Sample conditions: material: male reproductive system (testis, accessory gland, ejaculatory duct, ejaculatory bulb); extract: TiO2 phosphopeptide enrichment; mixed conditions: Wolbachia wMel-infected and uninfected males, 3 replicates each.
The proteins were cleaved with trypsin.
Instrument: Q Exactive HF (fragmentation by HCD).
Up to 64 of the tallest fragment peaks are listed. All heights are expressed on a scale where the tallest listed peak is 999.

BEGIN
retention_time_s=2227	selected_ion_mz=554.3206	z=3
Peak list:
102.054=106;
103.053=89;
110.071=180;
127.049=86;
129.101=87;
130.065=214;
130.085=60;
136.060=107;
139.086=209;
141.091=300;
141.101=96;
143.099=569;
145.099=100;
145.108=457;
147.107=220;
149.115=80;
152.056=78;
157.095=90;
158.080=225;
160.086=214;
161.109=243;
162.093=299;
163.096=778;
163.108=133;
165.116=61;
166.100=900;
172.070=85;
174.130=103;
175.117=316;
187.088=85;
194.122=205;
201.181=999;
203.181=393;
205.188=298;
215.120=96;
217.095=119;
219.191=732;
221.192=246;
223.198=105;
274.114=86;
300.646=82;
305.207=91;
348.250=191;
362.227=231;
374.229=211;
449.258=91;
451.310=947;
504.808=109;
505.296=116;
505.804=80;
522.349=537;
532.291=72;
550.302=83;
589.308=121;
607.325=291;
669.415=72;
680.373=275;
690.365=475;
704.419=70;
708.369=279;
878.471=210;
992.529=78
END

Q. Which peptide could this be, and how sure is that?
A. {"[iTRAQ8plex]-GSTGTLGNFAK[iTRAQ8plex]": "almost certain, 99%"}

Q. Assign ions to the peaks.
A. 451.310 = y1, 522.349 = y2, 669.415 = y3, 362.227 = b1, 449.258 = b2, 550.302 = b3, 607.325 = b4, 708.369 = b5, 878.471 = b7, 532.291 = b3-H2O, 589.308 = b4-H2O, 690.365 = b5-H2O, 680.373 = a5, 305.207 = whole tag

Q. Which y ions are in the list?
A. y1, y2 and y3.